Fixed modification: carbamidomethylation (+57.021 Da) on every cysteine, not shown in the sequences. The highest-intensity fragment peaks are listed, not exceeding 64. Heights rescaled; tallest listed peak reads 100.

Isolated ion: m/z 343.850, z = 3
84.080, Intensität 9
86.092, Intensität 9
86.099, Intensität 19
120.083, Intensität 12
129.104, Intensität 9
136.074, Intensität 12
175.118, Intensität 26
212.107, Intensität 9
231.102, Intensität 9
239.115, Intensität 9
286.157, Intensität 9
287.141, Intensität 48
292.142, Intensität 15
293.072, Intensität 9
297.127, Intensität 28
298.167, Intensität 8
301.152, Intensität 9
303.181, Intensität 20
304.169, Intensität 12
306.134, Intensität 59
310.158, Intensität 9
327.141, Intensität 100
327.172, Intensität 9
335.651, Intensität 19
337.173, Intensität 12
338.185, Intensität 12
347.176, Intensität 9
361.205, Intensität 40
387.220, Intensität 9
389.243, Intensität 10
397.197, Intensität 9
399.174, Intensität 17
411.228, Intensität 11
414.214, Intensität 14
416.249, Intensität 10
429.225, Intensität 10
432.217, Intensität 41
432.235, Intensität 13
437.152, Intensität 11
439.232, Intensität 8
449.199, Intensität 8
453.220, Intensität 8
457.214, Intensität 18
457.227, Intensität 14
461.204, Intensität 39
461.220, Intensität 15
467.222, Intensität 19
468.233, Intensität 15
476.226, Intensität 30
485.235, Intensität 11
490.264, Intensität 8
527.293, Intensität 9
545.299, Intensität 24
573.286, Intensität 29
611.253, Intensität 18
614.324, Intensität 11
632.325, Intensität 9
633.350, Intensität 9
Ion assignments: 175.118 [y1], 303.181 [y2], 432.217 [y3], 545.299 [y4], 632.325 [y5], 301.152 [b4], 485.235 [b6], 414.214 [y3-H2O], 527.293 [y4-H2O], 614.324 [y5-H2O], 457.227 [y9-NH3²⁺], 467.222 [b6-H2O], 86.099 [imm(L/I)]
Leading candidate: VSGGPSLEQR
Est. probability: 0.90
Mods: none
Chemical formula: C42H72N14O16
Intensity explained: 23%
Bond coverage: 6 of 9
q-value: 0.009
Species: Homo sapiens

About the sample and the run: Organism(s): Homo sapiens. Conditions of this sample: strain: 201B7 induced pluripotent stem cell line (passage 32); material: cell lysate tryptic digest. Cleaved with trypsin. Mass spectrometer: TripleTOF 5600.